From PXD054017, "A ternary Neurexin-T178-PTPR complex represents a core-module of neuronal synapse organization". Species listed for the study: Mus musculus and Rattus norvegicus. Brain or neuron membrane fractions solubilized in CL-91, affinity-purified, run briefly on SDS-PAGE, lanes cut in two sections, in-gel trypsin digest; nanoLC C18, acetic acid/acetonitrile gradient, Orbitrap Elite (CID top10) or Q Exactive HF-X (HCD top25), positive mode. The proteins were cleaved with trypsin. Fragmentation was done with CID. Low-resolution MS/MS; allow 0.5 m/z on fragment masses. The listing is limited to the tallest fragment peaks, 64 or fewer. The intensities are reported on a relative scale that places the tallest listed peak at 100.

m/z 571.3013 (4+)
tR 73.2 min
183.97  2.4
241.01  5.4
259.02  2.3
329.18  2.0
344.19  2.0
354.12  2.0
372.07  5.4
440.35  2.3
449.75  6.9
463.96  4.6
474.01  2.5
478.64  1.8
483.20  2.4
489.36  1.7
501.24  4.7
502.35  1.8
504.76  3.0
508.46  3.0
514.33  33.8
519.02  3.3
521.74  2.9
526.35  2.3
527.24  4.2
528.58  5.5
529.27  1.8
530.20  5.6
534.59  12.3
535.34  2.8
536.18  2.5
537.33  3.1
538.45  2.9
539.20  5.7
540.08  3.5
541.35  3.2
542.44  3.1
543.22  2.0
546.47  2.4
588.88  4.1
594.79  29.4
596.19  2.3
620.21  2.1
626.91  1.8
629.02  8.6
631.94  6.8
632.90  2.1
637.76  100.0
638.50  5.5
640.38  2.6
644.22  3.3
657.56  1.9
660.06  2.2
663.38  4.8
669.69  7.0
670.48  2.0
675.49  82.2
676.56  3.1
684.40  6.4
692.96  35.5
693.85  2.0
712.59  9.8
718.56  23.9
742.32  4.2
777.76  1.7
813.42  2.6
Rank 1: [Acetyl]-SELEQLRQEAEQLRNQIR (near certain, 99%)
Modifications: acetylation on the N-terminus
Molecular formula: C94H160N32O34
Bonds covered: 8 of 17
Observed mass: 2281.176 Da
Order not fixed by the main ion series: Q5-L6, E9-R14, N15-R18
Matched peaks: 241.01 is b_2-H2O; 259.02 is b_2; 372.07 is b_3; 501.24 is b_4; 502.35 is b_4 isotope; 514.33 is y_12(3+); 530.20 is y_4; 594.79 is y_14(3+); 629.02 is y_10(2+); 637.76 is y_15(3+); 675.49 is y_16(3+); 692.96 is y_11(2+); 712.59 is y_17-H2O(3+) or y_17-NH3(3+); 718.56 is y_17(3+)